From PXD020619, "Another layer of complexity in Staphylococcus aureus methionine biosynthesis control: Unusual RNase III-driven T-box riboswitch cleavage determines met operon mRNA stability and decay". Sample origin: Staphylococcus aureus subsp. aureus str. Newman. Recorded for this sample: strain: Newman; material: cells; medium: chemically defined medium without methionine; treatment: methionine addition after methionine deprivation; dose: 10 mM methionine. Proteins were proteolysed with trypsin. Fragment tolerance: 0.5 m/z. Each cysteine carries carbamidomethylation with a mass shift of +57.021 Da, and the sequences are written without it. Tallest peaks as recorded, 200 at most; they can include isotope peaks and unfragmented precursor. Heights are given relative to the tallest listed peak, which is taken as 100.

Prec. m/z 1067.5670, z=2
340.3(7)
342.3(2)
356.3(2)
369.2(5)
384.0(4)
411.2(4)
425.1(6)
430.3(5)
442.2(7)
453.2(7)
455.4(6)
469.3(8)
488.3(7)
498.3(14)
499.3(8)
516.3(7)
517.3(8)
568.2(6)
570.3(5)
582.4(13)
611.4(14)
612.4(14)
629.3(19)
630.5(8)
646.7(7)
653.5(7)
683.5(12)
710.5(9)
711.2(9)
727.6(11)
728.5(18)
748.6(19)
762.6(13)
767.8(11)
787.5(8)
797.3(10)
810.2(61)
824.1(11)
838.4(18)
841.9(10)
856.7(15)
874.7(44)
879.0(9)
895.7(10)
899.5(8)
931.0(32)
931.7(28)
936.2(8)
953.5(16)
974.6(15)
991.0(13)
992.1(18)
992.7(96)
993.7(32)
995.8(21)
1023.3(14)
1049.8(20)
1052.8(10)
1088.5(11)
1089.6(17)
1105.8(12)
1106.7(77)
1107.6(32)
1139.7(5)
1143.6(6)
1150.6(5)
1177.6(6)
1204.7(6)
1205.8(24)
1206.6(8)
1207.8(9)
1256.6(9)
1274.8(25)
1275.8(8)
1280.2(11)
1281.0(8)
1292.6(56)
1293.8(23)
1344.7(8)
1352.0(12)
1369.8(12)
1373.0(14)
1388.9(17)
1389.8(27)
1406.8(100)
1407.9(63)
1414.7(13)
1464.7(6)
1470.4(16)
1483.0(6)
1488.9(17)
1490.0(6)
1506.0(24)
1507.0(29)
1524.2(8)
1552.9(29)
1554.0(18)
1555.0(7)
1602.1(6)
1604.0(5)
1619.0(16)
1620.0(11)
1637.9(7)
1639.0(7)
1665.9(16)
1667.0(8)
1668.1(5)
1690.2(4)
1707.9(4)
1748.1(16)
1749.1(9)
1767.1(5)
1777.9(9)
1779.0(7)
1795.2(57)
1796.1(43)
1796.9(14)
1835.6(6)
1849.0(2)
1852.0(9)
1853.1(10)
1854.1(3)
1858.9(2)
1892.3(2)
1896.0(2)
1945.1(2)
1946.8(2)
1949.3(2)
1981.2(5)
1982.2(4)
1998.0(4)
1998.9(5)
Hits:
- SGEIELVNSVNPFR(+10)IEGQK(+8) 99%
Mods: a heavy SILAC label on R14 and a heavy SILAC label on K19
Calculated mass: 2133.1185 Da
Explained intensity: 62%
Bonds covered: 16 of 18
Species: Staphylococcus aureus
Peak identities: y3 at 340.3, b4-H2O at 369.2, y4 at 469.3, a5 at 488.3, b5-H2O at 498.3, b5 at 516.3, y5 at 582.4, b6-H2O at 611.4, b6 at 629.3, b6 M+1 at 630.5, b7-H2O at 710.5, b7 at 728.5, y6 at 748.6, y14^2 at 810.2, y15^2 at 874.7, y7 at 895.7, y16^2 at 931.0, y8 at 992.7, y8 M+1 at 993.7, y17^2 at 995.8, y9-NH3 at 1089.6, y9 at 1106.7, y9 M+1 at 1107.6, y10 at 1205.8, y10 M+1 at 1206.6, y11-H2O at 1274.8, y11 at 1292.6, b13-NH3 at 1369.8, y12-NH3 at 1389.8, y12 at 1406.8, y12 M+1 at 1407.9, y13-NH3 at 1488.9, y13-NH3 M+1 at 1490.0, y13 at 1506.0, b14 at 1552.9, b14 M+1 at 1554.0, y14 at 1619.0, y14 M+1 at 1620.0, a15 at 1637.9, b15 at 1665.9, b15 M+1 at 1667.0, y15 at 1748.1, y15 M+1 at 1749.1, a16 at 1767.1, b16-NH3 at 1777.9, b16-NH3 M+1 at 1779.0, b16 at 1795.2, b16 M+1 at 1796.1, b17 at 1852.0, b17 M+1 at 1853.1